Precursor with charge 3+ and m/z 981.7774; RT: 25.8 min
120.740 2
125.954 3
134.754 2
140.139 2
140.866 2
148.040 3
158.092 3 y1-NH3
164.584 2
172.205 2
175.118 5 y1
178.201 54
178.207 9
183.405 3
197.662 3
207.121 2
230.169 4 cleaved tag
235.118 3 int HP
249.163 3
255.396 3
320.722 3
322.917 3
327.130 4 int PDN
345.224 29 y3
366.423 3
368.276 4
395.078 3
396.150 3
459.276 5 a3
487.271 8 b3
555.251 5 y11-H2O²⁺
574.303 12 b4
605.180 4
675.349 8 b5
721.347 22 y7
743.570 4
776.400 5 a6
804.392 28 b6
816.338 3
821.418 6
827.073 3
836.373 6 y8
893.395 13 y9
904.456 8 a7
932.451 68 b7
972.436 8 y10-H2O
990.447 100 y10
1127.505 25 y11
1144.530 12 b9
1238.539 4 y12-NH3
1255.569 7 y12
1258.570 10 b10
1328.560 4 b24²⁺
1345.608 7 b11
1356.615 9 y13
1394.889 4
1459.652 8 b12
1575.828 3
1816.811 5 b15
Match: [TMT6plex]-GAESTEQPDNSNQTQHPGDSSSDGLR
Assignment confidence: near certain, 99%
Calculated monoisotopic mass: 2942.3077 Da | Explained intensity: 75% | From protein: Homocysteine-responsive endoplasmic reticulum-resident ubiquitin-like domain member 1 protein (Herpud1, Q9JJK5) | Location: 101-126 | Organism: Mus musculus | Residues the ladder does not order: G1-E3, P8-D9, S20-D23

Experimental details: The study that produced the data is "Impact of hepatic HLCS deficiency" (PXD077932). Species sampled: Mus musculus. Experimental condition: run type: fraction series; material: liver; genotype: Hlcs floxed; time: 24 h fasted; tmt mix: eGFP-injected control and iCre-injected Hlcs liver knockout; fraction: 24. Protease for the digest: trypsin. Acquisition: HCD on Orbitrap Fusion Lumos.